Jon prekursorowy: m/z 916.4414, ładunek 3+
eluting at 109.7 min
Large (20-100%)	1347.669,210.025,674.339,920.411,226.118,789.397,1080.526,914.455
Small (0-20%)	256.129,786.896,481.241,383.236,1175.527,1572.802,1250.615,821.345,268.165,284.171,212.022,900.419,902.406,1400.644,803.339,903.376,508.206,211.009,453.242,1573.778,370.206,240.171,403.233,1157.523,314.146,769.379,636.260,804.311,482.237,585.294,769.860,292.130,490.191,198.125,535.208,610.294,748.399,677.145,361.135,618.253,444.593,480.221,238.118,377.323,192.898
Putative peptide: TGSDFQGQVPASPQPGLYQGFSDVHK
Reliability: 0.99
Chemical formula: C122H179N33O40
Precursor error: +1.3 ppm
Explained intensity: 73%
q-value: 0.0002
Measured neutral mass: 2746.302 Da
Annotated peaks: 284.171 -> y2, 383.236 -> y3, 585.294 -> y5, 789.397 -> y7, 1080.526 -> y9, 1250.615 -> y11, 1347.669 -> y12, 674.339 -> y12²⁺, 1572.802 -> y14, 786.896 -> y14²⁺, 914.455 -> y17²⁺, 361.135 -> b4, 508.206 -> b5, 636.260 -> b6, 821.345 -> b8, 920.411 -> b9, 1175.527 -> b12, 1400.644 -> b14, 481.241 -> y4-NH3, 900.419 -> y8-NH3, 490.191 -> b5-H2O, 618.253 -> b6-H2O, 803.339 -> b8-H2O, 804.311 -> b8-NH3, 902.406 -> b9-H2O, 903.376 -> b9-NH3, 1157.523 -> b12-H2O, 198.125 -> int(PQ-CO), 226.118 -> int(PQ), 238.118 -> int(PAS-H2O), 256.129 -> int(PAS), 268.165 -> int(VPA), 292.130 -> int(YQ), 314.146 -> int(QGQ)

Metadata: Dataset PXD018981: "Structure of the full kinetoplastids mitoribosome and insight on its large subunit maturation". The study covers Leishmania tarentolae and Trypanosoma cruzi cruzi. Protein cleavage by trypsin. MS/MS acquired on Q Exactive.